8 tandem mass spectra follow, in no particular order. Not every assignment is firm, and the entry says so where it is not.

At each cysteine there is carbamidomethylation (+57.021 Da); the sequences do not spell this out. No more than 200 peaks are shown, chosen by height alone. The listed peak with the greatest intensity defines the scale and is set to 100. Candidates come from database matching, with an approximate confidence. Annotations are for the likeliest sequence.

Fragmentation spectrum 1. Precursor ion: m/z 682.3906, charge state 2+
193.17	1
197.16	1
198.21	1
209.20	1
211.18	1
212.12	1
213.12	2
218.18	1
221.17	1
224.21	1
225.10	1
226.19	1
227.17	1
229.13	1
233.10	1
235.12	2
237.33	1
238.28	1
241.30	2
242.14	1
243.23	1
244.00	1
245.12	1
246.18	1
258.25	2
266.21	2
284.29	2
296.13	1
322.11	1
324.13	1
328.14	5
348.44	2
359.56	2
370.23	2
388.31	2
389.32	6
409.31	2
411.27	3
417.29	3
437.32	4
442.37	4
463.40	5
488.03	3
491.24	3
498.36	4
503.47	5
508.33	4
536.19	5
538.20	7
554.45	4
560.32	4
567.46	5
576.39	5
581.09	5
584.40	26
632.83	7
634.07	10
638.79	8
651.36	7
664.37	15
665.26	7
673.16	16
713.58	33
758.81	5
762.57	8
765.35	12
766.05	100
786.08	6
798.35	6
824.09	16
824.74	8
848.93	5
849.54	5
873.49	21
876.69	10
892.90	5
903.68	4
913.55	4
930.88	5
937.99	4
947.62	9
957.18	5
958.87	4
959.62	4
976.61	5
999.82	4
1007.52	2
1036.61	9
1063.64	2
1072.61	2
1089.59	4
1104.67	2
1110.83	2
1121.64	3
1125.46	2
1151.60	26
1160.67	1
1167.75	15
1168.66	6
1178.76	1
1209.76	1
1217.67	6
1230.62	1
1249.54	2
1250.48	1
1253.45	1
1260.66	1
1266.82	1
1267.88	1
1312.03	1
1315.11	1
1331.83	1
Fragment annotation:
mz,ion
388.31,y3 +LKK
762.57,y6 +NFL
876.69,y7 +N
947.62,y8 +A
1167.75,y10 +GY
634.07,y11++ +V
417.29,b4
976.61,b9
1089.59,b10 +L
1217.67,b11 +K
959.62,b9-NH3
389.32,a4
584.40,b6-H2O or y10++
673.16,precursor-H2O++
1168.66,y10 iso1
Suggested sequence: PVGYANNFLLKK, secure, 99%

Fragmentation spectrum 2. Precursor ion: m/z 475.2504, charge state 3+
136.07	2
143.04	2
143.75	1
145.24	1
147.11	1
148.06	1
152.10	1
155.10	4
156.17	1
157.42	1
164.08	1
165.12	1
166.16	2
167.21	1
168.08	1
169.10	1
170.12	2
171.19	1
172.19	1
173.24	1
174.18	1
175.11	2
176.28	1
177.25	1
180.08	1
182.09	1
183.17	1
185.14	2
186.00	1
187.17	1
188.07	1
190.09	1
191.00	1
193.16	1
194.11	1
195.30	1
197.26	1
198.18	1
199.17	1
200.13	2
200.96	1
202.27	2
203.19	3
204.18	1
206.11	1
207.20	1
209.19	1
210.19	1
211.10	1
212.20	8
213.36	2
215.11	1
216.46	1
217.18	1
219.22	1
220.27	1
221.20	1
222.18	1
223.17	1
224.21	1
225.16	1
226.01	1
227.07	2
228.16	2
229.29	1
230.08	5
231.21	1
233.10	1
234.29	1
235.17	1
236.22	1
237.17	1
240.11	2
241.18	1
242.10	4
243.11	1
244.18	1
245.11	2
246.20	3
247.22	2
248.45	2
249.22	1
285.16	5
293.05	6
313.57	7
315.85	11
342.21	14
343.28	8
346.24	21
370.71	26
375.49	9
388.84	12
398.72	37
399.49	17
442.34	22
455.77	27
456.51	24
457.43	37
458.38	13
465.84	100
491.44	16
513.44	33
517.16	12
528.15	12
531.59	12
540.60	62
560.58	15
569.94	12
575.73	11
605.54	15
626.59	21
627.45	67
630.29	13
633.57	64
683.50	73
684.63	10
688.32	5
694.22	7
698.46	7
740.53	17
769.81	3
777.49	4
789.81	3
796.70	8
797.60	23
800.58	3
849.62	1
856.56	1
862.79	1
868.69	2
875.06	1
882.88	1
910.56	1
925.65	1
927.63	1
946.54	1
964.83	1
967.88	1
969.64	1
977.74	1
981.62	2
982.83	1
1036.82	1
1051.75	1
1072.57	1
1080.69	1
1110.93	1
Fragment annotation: none
Suggested sequence: not identified

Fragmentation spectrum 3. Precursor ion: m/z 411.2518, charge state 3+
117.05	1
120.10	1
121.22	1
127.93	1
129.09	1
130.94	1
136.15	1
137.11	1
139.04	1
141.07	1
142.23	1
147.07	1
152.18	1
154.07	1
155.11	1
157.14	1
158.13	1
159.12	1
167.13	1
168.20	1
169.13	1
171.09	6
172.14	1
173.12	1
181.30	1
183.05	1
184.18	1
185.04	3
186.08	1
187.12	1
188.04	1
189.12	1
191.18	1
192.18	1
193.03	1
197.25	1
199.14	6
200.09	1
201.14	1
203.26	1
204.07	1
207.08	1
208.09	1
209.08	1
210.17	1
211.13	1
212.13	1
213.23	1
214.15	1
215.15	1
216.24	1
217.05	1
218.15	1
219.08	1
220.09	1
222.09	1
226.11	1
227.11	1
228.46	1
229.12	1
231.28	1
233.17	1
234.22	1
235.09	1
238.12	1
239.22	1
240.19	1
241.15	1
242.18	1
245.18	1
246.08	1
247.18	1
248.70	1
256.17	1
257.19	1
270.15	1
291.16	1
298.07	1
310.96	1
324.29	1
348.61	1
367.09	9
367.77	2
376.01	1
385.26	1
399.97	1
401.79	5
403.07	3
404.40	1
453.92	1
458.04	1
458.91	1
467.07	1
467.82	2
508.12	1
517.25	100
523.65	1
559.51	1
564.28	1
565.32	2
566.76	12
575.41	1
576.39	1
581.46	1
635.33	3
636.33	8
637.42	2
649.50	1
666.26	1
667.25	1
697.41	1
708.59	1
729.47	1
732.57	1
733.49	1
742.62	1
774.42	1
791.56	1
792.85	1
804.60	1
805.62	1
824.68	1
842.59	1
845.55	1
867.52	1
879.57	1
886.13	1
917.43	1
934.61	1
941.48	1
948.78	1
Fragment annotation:
mz,ion
403.07,y7++
467.82,y8++ +E
517.25,y9++ +V
566.76,y10++ +V
199.14,b2 +VV
565.32,b6-H2O
171.09,a2
Suggested sequence: VVVEGVNIMK(+8.01)K(+8.01), probable, 90%

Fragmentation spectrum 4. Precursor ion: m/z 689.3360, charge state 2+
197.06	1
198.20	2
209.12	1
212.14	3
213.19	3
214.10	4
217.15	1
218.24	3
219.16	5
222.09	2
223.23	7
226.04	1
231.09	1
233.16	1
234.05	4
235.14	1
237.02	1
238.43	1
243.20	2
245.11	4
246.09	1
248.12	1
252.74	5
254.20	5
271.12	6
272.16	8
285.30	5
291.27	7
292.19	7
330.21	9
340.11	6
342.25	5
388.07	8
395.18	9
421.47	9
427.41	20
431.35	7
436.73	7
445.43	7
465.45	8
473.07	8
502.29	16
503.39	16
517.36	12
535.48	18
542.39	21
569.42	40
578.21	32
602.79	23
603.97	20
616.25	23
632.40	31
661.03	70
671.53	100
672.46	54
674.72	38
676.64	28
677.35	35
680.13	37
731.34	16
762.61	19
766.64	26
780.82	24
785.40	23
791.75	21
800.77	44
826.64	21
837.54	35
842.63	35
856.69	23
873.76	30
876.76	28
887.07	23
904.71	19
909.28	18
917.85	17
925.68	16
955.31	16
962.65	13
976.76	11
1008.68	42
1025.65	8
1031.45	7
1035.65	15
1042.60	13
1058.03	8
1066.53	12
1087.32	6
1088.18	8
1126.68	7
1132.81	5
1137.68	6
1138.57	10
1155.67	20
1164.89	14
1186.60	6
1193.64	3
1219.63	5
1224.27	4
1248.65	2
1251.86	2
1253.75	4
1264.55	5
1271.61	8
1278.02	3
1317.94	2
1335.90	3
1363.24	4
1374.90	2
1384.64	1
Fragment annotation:
mz,ion
223.23,y2 +FG
762.61,y7
876.76,y8 +N
1219.63,y11 +QTN
502.29,b5
616.25,b6 +N
826.64,b8 +PL
1042.60,b10 +ES
1155.67,b11 +L
1025.65,b10-NH3
1137.68,b11-H2O
1138.57,b11-NH3
680.13,precursor-H2O++
Suggested sequence: ASQTNNPLESLFG, favoured, 75%; else other, outside chance, 25%

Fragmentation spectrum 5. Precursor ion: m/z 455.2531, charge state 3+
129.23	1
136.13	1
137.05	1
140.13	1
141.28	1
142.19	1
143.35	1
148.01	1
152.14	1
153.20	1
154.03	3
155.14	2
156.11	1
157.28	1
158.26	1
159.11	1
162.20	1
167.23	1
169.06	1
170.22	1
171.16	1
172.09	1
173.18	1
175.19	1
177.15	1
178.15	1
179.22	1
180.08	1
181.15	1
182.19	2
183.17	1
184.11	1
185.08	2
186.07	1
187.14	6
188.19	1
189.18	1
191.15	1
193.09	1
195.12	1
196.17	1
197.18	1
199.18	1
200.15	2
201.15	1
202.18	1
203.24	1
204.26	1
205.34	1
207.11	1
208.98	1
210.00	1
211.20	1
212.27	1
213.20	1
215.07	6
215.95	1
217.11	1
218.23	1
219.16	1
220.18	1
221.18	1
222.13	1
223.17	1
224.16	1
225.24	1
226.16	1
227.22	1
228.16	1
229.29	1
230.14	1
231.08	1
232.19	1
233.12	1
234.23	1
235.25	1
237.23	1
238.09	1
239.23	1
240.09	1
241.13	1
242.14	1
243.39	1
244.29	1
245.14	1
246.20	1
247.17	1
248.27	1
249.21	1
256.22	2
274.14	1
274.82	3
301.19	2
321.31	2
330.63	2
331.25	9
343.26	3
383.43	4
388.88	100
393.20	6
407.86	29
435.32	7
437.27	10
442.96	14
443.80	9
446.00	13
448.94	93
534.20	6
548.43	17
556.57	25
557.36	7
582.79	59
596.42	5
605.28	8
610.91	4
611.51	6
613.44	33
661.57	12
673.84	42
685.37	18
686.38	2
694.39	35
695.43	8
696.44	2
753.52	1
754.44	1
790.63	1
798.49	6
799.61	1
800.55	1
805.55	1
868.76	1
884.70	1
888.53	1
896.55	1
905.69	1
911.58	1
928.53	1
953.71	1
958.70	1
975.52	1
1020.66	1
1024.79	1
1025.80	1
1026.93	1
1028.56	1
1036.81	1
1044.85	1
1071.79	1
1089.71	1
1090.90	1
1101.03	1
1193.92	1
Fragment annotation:
mz,ion
321.31,y2 +R(+10.01)K(+8.01)
435.32,y3 +N
548.43,y4 +I
274.82,y4++
661.57,y5 +I
331.25,y5++
534.20,y8++ +NYE
582.79,y9++ +P
388.88,y9+++
200.15,b2 +QA
605.28,b10++
182.19,b2-H2O
393.20,b4-H2O
685.37,b6-H2O
343.26,b6-H2O++
798.49,b7-H2O
596.42,b10-H2O++
686.38,b6-H2O iso1
799.61,b7-H2O iso1
Suggested sequence: QAPNYEIINR(+10.01)K(+8.01), secure, 99%

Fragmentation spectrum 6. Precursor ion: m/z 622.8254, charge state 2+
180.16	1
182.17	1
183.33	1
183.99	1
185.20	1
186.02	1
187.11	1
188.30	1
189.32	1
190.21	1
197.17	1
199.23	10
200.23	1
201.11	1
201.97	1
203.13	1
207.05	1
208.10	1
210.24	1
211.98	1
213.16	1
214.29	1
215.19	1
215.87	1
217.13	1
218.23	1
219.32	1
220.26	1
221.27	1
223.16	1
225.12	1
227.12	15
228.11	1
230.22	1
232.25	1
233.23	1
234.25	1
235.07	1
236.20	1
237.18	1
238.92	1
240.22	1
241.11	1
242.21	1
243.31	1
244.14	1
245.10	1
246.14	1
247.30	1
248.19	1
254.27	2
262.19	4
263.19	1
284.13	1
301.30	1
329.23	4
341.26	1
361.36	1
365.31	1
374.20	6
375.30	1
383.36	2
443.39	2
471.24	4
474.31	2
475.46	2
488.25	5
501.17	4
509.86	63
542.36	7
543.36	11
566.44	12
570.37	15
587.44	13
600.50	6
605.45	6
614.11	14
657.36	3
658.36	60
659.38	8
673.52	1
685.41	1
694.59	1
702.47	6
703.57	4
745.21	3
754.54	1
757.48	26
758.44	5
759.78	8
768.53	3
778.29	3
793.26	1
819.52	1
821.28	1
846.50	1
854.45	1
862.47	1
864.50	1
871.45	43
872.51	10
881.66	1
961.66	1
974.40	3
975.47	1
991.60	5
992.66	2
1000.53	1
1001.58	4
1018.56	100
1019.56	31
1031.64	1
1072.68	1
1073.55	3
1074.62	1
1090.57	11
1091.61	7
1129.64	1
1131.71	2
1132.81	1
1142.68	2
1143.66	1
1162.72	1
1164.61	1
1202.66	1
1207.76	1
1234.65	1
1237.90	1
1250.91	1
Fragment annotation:
mz,ion
254.27,y2 +VK(+8.01)
383.36,y3 +E
543.36,y4 +C
658.36,y5 +D
757.48,y6 +V
871.45,y7 +N
1018.56,y8 +F
509.86,y8++
1131.71,y9 +L
566.44,y9++
227.12,b2 +LL
374.20,b3 +F
488.25,b4 +N
587.44,b5 +V
702.47,b6 +D
991.60,b8 +CE
1090.57,b9 +V
1001.58,y8-NH3
471.24,b4-NH3
570.37,b5-NH3
1073.55,b9-NH3
199.23,a2
614.11,precursor-H2O++
375.30,b3 iso1
659.38,y5 iso1
703.57,b6 iso1
758.44,y6 iso1
872.51,y7 iso1
992.66,b8 iso1
1019.56,y8 iso1
1074.62,b9-NH3 iso1
1091.61,b9 iso1
1132.81,y9 iso1
Suggested sequence: LLFNVDCEVK(+8.01), secure, 99%

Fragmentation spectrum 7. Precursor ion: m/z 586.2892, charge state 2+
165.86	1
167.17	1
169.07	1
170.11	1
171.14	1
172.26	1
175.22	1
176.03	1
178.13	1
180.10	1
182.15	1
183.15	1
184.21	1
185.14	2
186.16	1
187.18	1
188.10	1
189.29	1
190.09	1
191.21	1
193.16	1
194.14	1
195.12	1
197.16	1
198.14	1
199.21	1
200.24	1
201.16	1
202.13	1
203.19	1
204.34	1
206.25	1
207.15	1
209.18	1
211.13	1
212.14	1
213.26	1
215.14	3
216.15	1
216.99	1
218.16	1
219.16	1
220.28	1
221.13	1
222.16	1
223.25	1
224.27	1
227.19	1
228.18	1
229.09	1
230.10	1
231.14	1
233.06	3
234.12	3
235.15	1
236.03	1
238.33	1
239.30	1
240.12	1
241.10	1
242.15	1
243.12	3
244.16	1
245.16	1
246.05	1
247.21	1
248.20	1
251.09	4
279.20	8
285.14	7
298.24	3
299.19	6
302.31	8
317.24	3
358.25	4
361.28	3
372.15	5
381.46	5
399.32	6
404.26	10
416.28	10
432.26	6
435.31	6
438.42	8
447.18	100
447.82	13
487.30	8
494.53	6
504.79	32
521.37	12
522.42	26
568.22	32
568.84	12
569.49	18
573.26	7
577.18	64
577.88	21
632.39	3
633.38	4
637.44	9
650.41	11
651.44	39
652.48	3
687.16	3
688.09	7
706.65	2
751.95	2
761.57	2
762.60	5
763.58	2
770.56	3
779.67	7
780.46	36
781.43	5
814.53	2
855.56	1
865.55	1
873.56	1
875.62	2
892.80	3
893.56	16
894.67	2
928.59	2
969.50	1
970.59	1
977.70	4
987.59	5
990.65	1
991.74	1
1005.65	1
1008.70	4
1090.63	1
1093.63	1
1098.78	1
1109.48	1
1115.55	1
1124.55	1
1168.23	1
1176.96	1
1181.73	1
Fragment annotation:
mz,ion
299.19,y2 +NR(+10.01)
435.31,y3 +K(+8.01)
522.42,y4 +S
651.44,y5 +E
780.46,y6 +E
893.56,y7 +L
447.18,y7++
1008.70,y8 +D
504.79,y8++
279.20,b2 +YD
521.37,b4 +LE
650.41,b5 +E
987.59,b8 +SK(+8.01)N
762.60,y6-H2O
438.42,y7-H2O++
632.39,b5-H2O
251.09,a2
577.18,precursor-H2O++
652.48,y5 iso1
763.58,y6-H2O iso1
781.43,y6 iso1
894.67,y7 iso1
Suggested sequence: YDLEESK(+8.01)NR(+10.01), secure, 99%

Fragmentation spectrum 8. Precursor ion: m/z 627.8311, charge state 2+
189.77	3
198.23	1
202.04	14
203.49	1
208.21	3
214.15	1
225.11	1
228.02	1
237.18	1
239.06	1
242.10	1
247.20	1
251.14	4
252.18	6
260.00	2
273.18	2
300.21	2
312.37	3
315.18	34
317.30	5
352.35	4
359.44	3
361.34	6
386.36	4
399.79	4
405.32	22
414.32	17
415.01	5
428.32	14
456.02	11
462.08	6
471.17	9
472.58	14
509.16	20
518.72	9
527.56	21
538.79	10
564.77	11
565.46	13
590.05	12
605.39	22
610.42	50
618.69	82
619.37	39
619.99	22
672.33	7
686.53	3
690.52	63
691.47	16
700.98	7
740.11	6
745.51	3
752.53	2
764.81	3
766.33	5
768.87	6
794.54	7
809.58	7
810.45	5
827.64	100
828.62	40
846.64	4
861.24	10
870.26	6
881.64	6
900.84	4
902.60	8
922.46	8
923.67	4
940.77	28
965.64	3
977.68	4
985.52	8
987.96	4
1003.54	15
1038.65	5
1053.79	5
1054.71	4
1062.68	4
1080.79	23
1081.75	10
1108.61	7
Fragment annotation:
mz,ion
361.34,y3 +ADR
690.52,y6 +SNK
827.64,y7 +H
414.32,y7++
940.77,y8 +I
471.17,y8++
1053.79,y9 +L
527.56,y9++
202.04,b2 +SN
315.18,b3 +L
428.32,b4 +I
565.46,b5 +H
965.64,b9
1080.79,b10 +D
809.58,y7-H2O
1062.68,b10-H2O
618.69,precursor-H2O++
691.47,y6 iso1
828.62,y7 iso1
1081.75,b10 iso1
Suggested sequence: SNLIHSNKADR, secure, 99%

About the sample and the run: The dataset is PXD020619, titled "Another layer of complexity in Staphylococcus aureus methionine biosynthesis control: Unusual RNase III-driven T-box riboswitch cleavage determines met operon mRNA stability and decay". Sample: Staphylococcus aureus subsp. aureus str. Newman. The protease used was trypsin. MS2 resolution: low (0.5 m/z tolerance).